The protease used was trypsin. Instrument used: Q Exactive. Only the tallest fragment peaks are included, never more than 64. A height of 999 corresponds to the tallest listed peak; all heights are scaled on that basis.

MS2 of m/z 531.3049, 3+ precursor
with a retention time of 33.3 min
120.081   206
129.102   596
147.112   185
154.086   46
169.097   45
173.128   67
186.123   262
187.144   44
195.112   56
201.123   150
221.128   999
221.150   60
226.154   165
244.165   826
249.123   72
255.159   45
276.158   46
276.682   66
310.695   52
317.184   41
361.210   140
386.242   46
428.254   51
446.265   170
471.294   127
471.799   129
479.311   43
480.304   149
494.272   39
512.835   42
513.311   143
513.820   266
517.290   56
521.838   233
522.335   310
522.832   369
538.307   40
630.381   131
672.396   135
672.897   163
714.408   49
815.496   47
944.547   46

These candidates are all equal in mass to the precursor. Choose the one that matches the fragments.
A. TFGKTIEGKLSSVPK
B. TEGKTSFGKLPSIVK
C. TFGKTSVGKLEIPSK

Option A. b and y ions matched: 8 for A, 1 for B and 3 for C.

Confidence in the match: 99%
Fragment annotation:
| m/z | ion |
|---|---|
| 221.128 | a2+ |
| 244.165 | y2+ |
| 129.102 | y1-H2O+ |
| 186.123 | GK internal |
| 120.081 | Imm-F |
| 147.112 | y1+ |
| 226.154 | y2-H2O+ |
| 672.897 | y13++ 13C |
| 201.123 | LS internal |
| 672.396 | y13++ |
| 630.381 | y6+ |
| 249.123 | b2+ |
| 173.128 | LS-CO internal |
| 815.496 | y8+ |
| 386.242 | GKLS internal |
| 944.547 | y9+ |
| 538.307 | b10++ |